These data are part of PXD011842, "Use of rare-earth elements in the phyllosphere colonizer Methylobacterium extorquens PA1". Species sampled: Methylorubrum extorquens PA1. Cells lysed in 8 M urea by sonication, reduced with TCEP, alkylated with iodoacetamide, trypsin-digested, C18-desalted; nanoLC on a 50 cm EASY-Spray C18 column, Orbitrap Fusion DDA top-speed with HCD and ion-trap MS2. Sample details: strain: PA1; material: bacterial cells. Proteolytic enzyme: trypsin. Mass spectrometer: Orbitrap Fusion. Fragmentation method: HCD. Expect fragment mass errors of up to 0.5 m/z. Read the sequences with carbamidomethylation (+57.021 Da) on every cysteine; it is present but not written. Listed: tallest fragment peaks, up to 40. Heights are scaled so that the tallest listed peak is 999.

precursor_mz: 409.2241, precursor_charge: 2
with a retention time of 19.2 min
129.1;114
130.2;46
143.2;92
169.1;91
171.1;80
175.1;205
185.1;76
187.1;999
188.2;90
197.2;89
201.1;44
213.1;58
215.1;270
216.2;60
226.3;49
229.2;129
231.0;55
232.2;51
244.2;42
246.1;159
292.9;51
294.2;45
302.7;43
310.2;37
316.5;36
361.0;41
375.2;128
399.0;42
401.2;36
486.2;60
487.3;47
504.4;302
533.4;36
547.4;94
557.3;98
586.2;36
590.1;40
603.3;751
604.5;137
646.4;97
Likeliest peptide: TLVEEAR - very strong
Calculated mass: 816.4341 Da | Precursor mass error: -0.6 ppm | Matched intensity: 63% | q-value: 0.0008
Peak identities: 175.1 [y(1)] | 187.1 [a(2)] | 197.2 [b(2)-H2O] | 215.1 [b(2)] | 229.2 [y(2)-NH3] | 246.1 [y(2)] | 375.2 [y(3)] | 486.2 [y(4)-H2O] | 504.4 [y(4)] | 586.2 [y(5)-NH3] | 603.3 [y(5)]